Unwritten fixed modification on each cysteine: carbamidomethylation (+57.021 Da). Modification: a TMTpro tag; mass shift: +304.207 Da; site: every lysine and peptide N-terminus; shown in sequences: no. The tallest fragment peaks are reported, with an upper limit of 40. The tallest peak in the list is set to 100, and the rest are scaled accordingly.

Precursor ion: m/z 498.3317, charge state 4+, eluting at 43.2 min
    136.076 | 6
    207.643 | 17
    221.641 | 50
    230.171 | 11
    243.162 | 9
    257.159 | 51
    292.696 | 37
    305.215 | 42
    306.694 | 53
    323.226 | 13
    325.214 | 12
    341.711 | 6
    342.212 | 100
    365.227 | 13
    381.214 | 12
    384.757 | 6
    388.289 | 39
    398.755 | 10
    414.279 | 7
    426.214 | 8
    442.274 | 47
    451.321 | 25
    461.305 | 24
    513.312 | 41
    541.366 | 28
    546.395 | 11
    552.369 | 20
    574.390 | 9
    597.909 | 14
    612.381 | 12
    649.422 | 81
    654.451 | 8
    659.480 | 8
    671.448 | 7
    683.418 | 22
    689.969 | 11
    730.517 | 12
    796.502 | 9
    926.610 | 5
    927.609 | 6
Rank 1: HAVALLKPTK
ID confidence: 99%
Other possibilities: -
Modifications: only the fixed ones | Chemical formula: C74[13C]21H163N17[15N]6O21 | Mass error: +2.8 ppm | Matched intensity: 75% | Bonds covered: 9 of 9 | Protein match: Ubiquinone biosynthesis monooxygenase COQ6, mitochondrial (Coq6, Q8R1S0) | Species: Mus musculus | Stretches of unproven order: none
Peak assignments:
b4^2 342.212
y3 649.422
b3^2 306.694
b2^2 257.159
b1^2 221.641
b1 442.274
intact tag 305.215
b2 513.312
y4^2 541.366
y1 451.321
b4 683.418
y2 552.369
y5^2 597.909
b3 612.381
y3^2 325.214
ALLK internal 730.517
LK internal 546.395
y7^2 689.969
b5^2 398.755
b5 796.502
LLK internal 659.480
y6^2 654.451
b7^2 671.448
a1 414.279

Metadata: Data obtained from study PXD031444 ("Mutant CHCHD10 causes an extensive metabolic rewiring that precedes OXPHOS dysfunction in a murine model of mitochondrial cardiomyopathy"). Taxonomy: Mus musculus. Sample details: material: heart. The protein sample was treated with trypsin for digestion. Fragmentation: HCD; instrument: Orbitrap Fusion Lumos.